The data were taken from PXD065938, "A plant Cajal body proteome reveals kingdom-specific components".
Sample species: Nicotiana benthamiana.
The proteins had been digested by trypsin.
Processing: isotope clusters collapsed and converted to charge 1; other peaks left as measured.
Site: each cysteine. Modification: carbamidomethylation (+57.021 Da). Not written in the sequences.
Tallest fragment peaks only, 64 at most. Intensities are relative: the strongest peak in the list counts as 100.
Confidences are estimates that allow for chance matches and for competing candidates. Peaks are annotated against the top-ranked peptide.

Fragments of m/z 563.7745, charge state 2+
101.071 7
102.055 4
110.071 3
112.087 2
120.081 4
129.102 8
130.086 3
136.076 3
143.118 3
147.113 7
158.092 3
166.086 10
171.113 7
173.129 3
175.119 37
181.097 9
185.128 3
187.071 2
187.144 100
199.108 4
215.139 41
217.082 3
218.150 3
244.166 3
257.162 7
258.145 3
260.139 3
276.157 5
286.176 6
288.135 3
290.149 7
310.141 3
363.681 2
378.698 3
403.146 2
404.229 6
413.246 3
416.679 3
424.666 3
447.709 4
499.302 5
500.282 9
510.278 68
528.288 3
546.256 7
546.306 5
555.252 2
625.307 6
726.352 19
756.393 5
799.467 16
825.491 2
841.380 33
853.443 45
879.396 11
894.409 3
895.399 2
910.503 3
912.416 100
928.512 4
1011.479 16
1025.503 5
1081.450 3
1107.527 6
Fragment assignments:
187.144	a2
912.416	y8
510.278	y4
215.139	b2
175.119	y1
841.380	y7
726.352	y6
181.097	int. PT-H2O
171.113	int. PT-CO
625.307	y5
286.176	b3
1025.503	y9
199.108	int. PT
447.709	y8-H2O²⁺
894.409	y8-H2O
217.082	int. DT
110.071	H immonium
185.128	int. LA
158.092	y1-NH3
187.071	int. AD
403.146	int. ADTD
112.087	R-NH3 immonium
363.681	y6²⁺
Sequence: TLADTDPTHR
Conf.: fairly high
Competing matches: n/a
PTMs: none
Monoisotopic mass: 1125.5415 Da
Error: -6.2 ppm
Cleavages seen: 7 of 9
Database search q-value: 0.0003
Precursor neutral mass: 1125.534 Da
Residues the ladder does not order: P7-H9